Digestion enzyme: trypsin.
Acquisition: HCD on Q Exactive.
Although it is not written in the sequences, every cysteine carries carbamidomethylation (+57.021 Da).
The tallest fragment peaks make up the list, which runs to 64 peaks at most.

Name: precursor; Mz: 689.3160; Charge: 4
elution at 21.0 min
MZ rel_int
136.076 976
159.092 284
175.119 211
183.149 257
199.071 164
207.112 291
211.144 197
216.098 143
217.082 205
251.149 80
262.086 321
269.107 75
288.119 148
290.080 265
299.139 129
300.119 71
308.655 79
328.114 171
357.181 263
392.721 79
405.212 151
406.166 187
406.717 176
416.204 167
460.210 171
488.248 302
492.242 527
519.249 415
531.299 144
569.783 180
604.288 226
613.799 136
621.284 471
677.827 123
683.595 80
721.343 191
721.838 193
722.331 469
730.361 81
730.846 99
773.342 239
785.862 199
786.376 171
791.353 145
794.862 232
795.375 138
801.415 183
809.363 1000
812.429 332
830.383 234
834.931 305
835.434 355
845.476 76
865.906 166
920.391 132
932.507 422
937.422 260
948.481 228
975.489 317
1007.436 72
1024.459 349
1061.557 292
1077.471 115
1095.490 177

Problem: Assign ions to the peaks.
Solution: y7+ (809.36) | imm. Y (136.08) | y4+ (492.24) | y5+ (621.28) | y6+ (722.33) | b4+ (519.25) | y9+ (1024.46) | b7+ (812.43) | b8+ (975.49) | b8++ (488.25) | b6++ (357.18) | y8+ (937.42) | LP-CO internal (183.15) | b14++ (830.38) | b13++ (794.86) | b10-H2O++ (604.29) | y1+ (175.12) | SE internal (217.08) | b13-H2O++ (785.86) | LP internal (211.14) | b12-H2O++ (721.34) | b3+ (406.17) | b9++ (569.78) | y10+ (1095.49) | b7++ (406.72) | y8-H2O++ (460.21) | b15++ (865.91) | SE-H2O internal (199.07) | y3+ (405.21) | SEA internal (288.12) | y7-H2O+ (791.35) | SQ internal (216.10) | y8-NH3+ (920.39) | b11-H2O++ (677.83) | y10-H2O+ (1077.47) | HL internal (251.15) | b5++ (308.66) | b2+ (269.11) | y9-NH3+ (1007.44)

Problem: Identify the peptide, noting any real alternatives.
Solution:
1. MHHLPPVYYSFSEAASQSTESTER | very strong

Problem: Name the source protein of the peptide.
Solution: ADAMTS-like protein 2 (Adamtsl2, Q7TSK7), residues 336 to 359.